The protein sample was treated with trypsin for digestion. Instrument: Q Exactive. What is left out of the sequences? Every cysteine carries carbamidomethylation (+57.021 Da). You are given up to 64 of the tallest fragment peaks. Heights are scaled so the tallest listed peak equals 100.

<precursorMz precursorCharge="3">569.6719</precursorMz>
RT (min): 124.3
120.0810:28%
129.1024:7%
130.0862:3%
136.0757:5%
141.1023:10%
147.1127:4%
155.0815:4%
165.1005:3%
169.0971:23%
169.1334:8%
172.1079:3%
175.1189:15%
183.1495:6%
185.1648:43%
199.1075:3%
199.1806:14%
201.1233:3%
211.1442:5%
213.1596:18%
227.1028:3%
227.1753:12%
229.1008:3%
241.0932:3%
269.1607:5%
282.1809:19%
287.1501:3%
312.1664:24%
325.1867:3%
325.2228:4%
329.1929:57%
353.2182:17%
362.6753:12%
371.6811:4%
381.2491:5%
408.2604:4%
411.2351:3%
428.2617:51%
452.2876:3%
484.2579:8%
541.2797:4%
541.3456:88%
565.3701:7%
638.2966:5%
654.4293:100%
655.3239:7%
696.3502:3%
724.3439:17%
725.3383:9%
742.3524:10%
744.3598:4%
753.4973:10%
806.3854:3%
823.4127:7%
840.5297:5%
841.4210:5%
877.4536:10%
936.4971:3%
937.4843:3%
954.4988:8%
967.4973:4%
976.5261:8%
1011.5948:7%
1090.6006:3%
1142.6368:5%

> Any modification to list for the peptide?
No, there is none to report.

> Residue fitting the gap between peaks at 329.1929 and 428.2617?
The residue mass of valine (V) is 99.0684, which matches the gap of 99.0688.

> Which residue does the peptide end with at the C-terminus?
Residue: arginine (R).

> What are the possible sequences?
VLPALAMGNSVIIVPGR (confident)

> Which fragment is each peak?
{"175.12": "y(1)", "329.19": "y(3)", "165.10": "y(3)(2+)", "428.26": "y(4)", "541.35": "y(5)", "654.43": "y(6)", "753.50": "y(7)", "840.53": "y(8)", "1011.59": "y(10)", "1142.64": "y(11)", "213.16": "b(2)", "381.25": "b(4)", "565.37": "b(6)", "954.50": "b(10)", "312.17": "y(3)-17", "411.24": "y(4)-17", "936.50": "b(10)-18", "937.48": "b(10)-17", "185.16": "a(2)", "141.10": "int(PA-28)", "155.08": "int(PG)", "169.10": "int(PA)", "183.15": "int(LP-28)", "199.18": "int(II-28)", "211.14": "int(LP)", "227.18": "int(II)", "282.18": "int(LPA)", "353.22": "int(PALA)", "484.26": "int(PALAM)", "541.28": "int(PALAMG)"}

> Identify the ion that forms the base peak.
Peak at m/z 654.4293, assigned y(6): the last 6 residues (IIVPGR), charge 1+.

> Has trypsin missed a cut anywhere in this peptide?
Missed sites: 0.

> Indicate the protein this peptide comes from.
Aldehyde dehydrogenase 16 family, member A1 (aldh16a1, A0A8C4HNL2), residues 178 to 194.